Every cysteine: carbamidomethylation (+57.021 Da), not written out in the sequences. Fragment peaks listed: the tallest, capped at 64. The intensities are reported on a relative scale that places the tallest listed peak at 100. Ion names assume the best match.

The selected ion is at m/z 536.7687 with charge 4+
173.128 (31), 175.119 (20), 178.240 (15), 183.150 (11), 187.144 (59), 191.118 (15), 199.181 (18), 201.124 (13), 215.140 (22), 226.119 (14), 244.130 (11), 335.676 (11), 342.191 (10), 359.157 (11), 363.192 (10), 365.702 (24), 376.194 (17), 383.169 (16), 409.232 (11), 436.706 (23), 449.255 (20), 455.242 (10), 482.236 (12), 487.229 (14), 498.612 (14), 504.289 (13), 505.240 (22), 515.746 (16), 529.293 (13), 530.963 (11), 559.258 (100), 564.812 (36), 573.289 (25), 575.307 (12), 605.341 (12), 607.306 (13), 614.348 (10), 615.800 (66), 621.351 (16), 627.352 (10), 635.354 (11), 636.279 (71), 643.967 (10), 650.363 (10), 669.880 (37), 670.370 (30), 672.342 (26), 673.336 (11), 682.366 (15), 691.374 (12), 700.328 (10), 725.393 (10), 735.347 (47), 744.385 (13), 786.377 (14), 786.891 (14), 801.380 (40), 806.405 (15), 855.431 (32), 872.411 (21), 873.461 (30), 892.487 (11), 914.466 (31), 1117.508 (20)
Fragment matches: y1 at 175.119; y4 at 376.194; y5 at 505.240; y6 at 636.279; y7 at 735.347; y8 at 872.411; y8++ at 436.706; y9++ at 487.229; y10++ at 515.746; y11 at 1117.508; y11++ at 559.258; y12++ at 615.800; y13++ at 672.342; y15++ at 786.377; b2 at 215.140; b5 at 573.289; b6++ at 335.676; b7 at 801.380; b8 at 914.466; a2 at 187.144; LS-CO internal at 173.128; LS internal at 201.124; DK internal at 244.130; DKD internal at 359.157; SGTH internal at 383.169
First choice: TLDKDPMLLSGTHVMEGSGR
Certainty: 0.99
Theoretical neutral mass: 2143.0402 Da; Matched intensity: 56%; Bonds covered: 14 of 19; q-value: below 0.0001; Source protein: Plasma membrane calcium-transporting ATPase 4 (Atp2b4, Q6Q477); Position in protein: 249-268; Organism: Mus musculus; Precursor neutral mass: 2143.046 Da; Order not shown by the fragments: T1-L2, D3-D5, G17-G19

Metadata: Sample: Mus musculus. Sample details: strain: C57; material: sensorimotor cortex homogenate; treatment: monomeric alpha-synuclein (control); time: 3 months post-injection; extract: phosphopeptide enrichment (PolyMAC). For digestion, trypsin was used. MS2 spectra: HCD, acquired on Orbitrap Fusion Lumos.